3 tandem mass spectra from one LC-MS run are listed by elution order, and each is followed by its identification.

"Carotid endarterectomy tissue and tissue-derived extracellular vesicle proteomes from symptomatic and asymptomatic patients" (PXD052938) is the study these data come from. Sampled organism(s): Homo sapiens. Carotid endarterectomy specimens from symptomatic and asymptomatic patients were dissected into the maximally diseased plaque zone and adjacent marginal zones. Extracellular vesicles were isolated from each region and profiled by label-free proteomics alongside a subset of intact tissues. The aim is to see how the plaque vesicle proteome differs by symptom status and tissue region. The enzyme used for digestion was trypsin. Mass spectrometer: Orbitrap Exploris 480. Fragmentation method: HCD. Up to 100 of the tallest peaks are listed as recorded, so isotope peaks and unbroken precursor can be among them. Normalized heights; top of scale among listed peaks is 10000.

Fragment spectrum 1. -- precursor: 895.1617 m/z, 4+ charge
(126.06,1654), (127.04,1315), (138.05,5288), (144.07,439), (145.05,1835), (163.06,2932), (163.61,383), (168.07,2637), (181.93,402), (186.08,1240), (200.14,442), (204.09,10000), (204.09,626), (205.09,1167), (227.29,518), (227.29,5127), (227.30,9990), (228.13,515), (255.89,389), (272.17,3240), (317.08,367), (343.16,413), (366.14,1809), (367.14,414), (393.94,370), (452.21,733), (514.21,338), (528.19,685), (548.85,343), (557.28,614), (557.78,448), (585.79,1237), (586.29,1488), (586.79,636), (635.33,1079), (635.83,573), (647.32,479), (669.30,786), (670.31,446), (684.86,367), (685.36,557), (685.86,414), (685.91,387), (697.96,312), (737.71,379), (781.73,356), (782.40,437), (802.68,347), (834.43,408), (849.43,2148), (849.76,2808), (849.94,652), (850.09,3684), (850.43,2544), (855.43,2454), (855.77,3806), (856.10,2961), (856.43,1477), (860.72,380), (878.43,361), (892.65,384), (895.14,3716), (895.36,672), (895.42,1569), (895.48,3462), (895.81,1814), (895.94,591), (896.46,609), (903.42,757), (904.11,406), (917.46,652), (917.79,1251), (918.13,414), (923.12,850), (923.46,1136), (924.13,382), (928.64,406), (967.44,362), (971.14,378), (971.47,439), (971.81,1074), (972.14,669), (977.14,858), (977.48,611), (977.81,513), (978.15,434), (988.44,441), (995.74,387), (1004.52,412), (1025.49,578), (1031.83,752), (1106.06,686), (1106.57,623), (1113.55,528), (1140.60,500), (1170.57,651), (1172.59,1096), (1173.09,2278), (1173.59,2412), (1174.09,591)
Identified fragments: 669.30 [y5+], 903.42 [y7+], 452.21 [y7++], 1113.55 [y9+], 557.28 [y9++], 1170.57 [y10+], 585.79 [y10++], 635.33 [y11++], 684.86 [y12++], 849.43 [y15++], 1004.52 [y18++], 1106.57 [y10-CH4SO+], 647.32 [b6-NH3+], 138.05 [HexNAc fragment oxonium], 144.07 [HexNAc fragment oxonium], 168.07 [HexNAc-2H2O oxonium], 186.08 [HexNAc-H2O oxonium], 204.09 [HexNAc oxonium], 366.14 [HexHexNAc oxonium], 528.19 [Hex2HexNAc oxonium], 855.43 [Y1+++], 923.12 [Y2+++], 977.14 [Y3+++], 205.09 [HexNAc oxonium 13C], 367.14 [HexHexNAc oxonium 13C], 557.78 [y9++ 13C], 586.29 [y10++ 13C], 586.79 [y10++ 13C2], 635.83 [y11++ 13C], 670.31 [y5+ 13C], 685.36 [y12++ 13C], 685.86 [y12++ 13C2], 849.94 [y15++ 13C], 855.77 [Y1+++ 13C], 856.10 [Y1+++ 13C2], 856.43 [Y1+++ 13C3], 923.46 [Y2+++ 13C], 977.48 [Y3+++ 13C], 977.81 [Y3+++ 13C2], 978.15 [Y3+++ 13C3]
Plausible peptides:
1. QPQPNVSELVVGPLPHPSYM(+15.99)R with an N-glycan of about 1216 Da, composition not settled [high, 90%]
Measured neutral mass: 3576.618 Da

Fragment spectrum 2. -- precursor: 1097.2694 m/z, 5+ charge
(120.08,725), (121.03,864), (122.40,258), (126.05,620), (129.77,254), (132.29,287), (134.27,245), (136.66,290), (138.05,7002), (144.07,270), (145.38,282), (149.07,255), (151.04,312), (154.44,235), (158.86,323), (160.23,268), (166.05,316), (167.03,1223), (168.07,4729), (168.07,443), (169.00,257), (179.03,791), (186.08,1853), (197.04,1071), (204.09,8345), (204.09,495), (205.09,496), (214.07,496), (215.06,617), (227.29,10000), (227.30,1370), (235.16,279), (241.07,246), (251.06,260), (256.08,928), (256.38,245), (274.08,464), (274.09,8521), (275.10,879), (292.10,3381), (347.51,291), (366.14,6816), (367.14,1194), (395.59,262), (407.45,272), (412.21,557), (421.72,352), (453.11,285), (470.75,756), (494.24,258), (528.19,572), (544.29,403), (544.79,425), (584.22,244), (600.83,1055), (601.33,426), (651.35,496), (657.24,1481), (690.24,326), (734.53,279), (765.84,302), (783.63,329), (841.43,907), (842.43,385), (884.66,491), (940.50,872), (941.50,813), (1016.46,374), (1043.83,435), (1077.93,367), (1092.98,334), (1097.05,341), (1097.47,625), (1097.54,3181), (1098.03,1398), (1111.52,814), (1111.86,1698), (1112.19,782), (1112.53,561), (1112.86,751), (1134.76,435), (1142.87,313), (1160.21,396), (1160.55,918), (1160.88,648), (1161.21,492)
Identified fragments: 494.24 [b4+], 841.43 [b7+], 940.50 [b8+], 470.75 [b8++], 544.29 [b9++], 600.83 [b10++], 651.35 [b11++], 412.21 [b7-H2O++], 138.05 [HexNAc fragment oxonium], 144.07 [HexNAc fragment oxonium], 168.07 [HexNAc-2H2O oxonium], 186.08 [HexNAc-H2O oxonium], 204.09 [HexNAc oxonium], 274.09 [NeuAc-H2O oxonium], 292.10 [NeuAc oxonium], 366.14 [HexHexNAc oxonium], 528.19 [Hex2HexNAc oxonium], 657.24 [HexHexNAcNeuAc oxonium], 884.66 [Y2++++], 1043.83 [Y0+++], 1111.52 [Y1+++], 1160.21 [Y1+Fuc+++], 120.08 [imm. F], 205.09 [HexNAc oxonium 13C], 275.10 [NeuAc-H2O oxonium 13C], 367.14 [HexHexNAc oxonium 13C], 544.79 [b9++ 13C], 601.33 [b10++ 13C], 842.43 [b7+ 13C], 941.50 [b8+ 13C], 1111.86 [Y1+++ 13C], 1112.19 [Y1+++ 13C2], 1112.53 [Y1+++ 13C3], 1160.55 [Y1+Fuc+++ 13C], 1160.88 [Y1+Fuc+++ 13C2], 1161.21 [Y1+Fuc+++ 13C3]
Plausible peptides:
1. RHAELSFVFLTDGVTGN(+2350.83)DSLHESAHSM(+15.99)R with an M+2 precursor [high, 90%]
Mods: an N-glycan of composition HexNAc4Hex5Fuc1NeuAc2 on N17 and oxidation on M27
Elemental formula: C223H351N47O110S
Matched intensity: 63%
Measured neutral mass: 5481.311 Da (M+2 peak)
Stretches of unproven order: R1-E4, L5-F7, D12-R28

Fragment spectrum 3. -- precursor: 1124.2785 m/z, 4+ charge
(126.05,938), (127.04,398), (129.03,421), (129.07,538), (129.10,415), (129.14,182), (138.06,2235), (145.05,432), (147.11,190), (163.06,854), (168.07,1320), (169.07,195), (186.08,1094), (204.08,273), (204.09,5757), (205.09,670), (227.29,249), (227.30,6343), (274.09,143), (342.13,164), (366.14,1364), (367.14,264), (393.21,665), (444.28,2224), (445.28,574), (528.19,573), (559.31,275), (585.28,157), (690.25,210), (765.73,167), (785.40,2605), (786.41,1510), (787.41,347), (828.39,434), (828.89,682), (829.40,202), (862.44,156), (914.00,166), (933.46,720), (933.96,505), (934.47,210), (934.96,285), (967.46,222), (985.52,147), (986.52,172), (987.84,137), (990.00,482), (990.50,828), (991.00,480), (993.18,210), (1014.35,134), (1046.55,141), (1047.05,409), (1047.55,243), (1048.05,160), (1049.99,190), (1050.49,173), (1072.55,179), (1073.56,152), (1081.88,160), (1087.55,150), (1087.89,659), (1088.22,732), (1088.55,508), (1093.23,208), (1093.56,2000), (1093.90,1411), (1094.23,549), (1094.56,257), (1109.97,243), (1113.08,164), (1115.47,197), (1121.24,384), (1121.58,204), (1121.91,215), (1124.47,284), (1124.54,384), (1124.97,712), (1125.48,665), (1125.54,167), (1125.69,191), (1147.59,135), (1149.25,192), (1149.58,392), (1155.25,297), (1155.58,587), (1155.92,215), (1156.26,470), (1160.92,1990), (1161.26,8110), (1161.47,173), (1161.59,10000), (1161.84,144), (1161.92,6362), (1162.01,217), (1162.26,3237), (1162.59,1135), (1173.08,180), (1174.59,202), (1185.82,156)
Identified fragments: 147.11 [y1+], 444.28 [y4+], 559.31 [y5+], 785.40 [y7+], 393.21 [y7++], 985.52 [y9+], 1072.55 [y10+], 828.39 [b15++], 933.46 [b17++], 990.00 [b18++], 1046.55 [b19++], 129.10 [y1-H2O+], 138.06 [HexNAc fragment oxonium], 168.07 [HexNAc-2H2O oxonium], 186.08 [HexNAc-H2O oxonium], 204.09 [HexNAc oxonium], 366.14 [HexHexNAc oxonium], 528.19 [Hex2HexNAc oxonium], 1093.23 [Y0+++], 1160.92 [Y1+++], 342.13 [PED internal], 169.07 [HexNAc-2H2O oxonium 13C], 205.09 [HexNAc oxonium 13C], 367.14 [HexHexNAc oxonium 13C], 445.28 [y4+ 13C], 786.41 [y7+ 13C], 787.41 [y7+ 13C2], 828.89 [b15++ 13C], 829.40 [b15++ 13C2], 933.96 [b17++ 13C], 934.47 [b17++ 13C2], 934.96 [b17++ 13C3], 986.52 [y9+ 13C], 990.50 [b18++ 13C], 991.00 [b18++ 13C2], 1073.56 [y10+ 13C]
Plausible peptides:
1. IEFDERGNVISSHGNPILLN(+1216.42)SSIPEDPSIK [high, 90%]
Mods: an N-glycan of composition HexNAc2Hex5 on N20
Elemental formula: C189H305N41O84
Error: -0.1 ppm
Matched intensity: 35%
Measured neutral mass: 4493.085 Da
Stretches of unproven order: I1-N15, P16-I17, S22-I23, P24-E25, P27-I29